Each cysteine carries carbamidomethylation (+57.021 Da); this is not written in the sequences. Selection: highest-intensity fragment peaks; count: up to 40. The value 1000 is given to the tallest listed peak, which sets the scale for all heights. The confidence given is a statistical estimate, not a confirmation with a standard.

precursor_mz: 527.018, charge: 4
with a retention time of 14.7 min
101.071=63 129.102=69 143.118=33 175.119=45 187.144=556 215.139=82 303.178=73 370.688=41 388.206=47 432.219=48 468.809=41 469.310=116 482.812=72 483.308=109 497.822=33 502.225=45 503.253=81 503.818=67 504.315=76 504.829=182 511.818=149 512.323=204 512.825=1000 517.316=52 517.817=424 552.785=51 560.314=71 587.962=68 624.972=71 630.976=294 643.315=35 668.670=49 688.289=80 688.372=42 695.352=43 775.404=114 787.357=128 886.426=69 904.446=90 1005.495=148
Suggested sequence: TIETRN[+0.9840]GEVVTESQKEQR
Probability: 0.90
PTMs: deamidation on N6 | Intensity explained: 40% | Bonds covered: 13 of 17 | Protein match: Peripherin (PRPH, P41219) | Residues: 442-459 | Protein's organism: Homo sapiens
Peak annotations: Q immonium (101.07) | y1 (175.12) | a2 (187.14) | b2 (215.14) | y2 (303.18) | y6^2 (388.21) | y3 (432.22) | int ETRN[+0.9840] (502.23) | y8^2 (503.25) | y9^2 (552.79) | y4 (560.31) | y15^3 (587.96) | y16^3 (630.98) | y17^3 (668.67) | y5 (688.37) | y12^2 (695.35) | y6 (775.40) | y7 (904.45) | y8 (1005.50)

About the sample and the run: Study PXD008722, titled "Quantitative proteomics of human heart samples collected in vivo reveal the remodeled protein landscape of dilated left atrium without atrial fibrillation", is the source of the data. This sample is of Homo sapiens origin. Experimental condition: material: right atrium biopsy; clinical group: mitral valve regurgitation; fraction: 7. The digest was prepared with trypsin. Run on Q Exactive, fragmented with HCD.